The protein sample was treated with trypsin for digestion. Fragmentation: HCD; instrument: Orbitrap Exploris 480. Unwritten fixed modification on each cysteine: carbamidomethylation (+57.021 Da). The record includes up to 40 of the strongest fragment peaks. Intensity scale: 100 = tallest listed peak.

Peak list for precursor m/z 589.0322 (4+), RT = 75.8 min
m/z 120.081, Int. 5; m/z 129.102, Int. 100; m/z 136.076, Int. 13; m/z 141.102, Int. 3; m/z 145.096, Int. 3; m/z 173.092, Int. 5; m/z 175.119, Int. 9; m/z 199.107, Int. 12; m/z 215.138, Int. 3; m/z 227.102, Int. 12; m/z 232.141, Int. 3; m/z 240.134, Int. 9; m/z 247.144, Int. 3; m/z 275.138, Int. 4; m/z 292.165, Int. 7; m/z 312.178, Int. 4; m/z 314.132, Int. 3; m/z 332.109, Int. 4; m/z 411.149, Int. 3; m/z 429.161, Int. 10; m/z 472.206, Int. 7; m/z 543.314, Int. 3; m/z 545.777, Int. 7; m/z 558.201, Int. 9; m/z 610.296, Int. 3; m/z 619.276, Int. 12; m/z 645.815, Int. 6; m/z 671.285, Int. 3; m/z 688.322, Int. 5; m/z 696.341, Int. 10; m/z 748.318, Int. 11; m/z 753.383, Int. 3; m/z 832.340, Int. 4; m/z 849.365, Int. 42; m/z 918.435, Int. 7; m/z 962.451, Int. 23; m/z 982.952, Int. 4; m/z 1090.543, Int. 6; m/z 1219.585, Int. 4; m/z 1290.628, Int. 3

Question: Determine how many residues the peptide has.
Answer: Residue count: 19.

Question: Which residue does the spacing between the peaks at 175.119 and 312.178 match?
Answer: Delta = 137.059; match: histidine (H) (residue mass 137.059).

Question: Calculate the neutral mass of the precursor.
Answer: Neutral mass = 4 × (m/z − 1.00728) = 2352.100 Da.

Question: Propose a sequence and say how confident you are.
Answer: YKPESDELTAEKITEFCHR 99%

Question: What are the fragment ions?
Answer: b7+ (849.37), b8+ (962.45), immonium Y (136.08), internal PE-CO (199.11), y4+ (619.28), internal PE (227.10), y5+ (748.32), b12++ (696.34), internal PESD (429.16), y1+ (175.12), internal PESDE (558.20), y15++ (918.44), y3+ (472.21), y8++ (545.78), b2+ (292.17), y10++ (645.82), y8+ (1090.54), internal TA (173.09), immonium F (120.08), y2+ (312.18), y16++ (982.95), b7-NH3+ (832.34), y9+ (1219.59), b2-NH3+ (275.14), internal ESD (332.11), y9++ (610.30), y10+ (1290.63), internal TA-CO (145.10), internal PES (314.13), internal LT (215.14), internal PESDEL (671.29)

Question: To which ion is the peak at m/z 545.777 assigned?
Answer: The annotation at m/z 545.777 is y8++, which stands for the last 8 residues (KITEFCHR), charge 2+.